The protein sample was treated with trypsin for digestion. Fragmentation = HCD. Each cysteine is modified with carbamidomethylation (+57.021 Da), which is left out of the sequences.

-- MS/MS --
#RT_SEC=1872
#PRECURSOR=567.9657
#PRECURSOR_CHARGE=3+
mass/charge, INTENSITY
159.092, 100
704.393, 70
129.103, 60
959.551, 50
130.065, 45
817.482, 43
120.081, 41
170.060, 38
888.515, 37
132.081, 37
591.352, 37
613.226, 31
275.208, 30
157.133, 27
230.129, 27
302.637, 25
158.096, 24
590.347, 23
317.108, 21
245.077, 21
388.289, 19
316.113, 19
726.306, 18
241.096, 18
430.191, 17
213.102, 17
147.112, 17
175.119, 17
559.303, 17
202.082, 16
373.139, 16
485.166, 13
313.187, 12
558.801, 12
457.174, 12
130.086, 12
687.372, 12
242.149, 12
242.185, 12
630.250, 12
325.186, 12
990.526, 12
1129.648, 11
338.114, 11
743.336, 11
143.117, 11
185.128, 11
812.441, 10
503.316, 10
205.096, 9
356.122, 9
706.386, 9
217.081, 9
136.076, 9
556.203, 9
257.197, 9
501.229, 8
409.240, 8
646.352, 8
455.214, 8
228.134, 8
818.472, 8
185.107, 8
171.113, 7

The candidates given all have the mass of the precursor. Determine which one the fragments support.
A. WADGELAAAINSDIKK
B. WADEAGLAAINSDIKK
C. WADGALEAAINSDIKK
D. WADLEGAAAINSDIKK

Selected: B, WADEAGLAAINSDIKK.

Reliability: high, 99%
Interpreted peaks: [(147.11, "y(1)"), (275.21, "y(2)"), (388.29, "y(3)"), (503.32, "y(4)"), (590.35, "y(5)"), (704.39, "y(6)"), (817.48, "y(7)"), (409.24, "y(7)²⁺"), (888.52, "y(8)"), (959.55, "y(9)"), (1129.65, "y(11)"), (630.25, "b(6)"), (743.34, "b(7)"), (129.10, "y(1)-H2O"), (130.09, "y(1)-NH3"), (257.20, "y(2)-H2O"), (687.37, "y(6)-NH3"), (230.13, "a(2)"), (242.15, "internal AGL"), (313.19, "internal AGLA"), (316.11, "internal ADE"), (317.11, "internal NSD"), (430.19, "internal INSD"), (159.09, "W immonium")]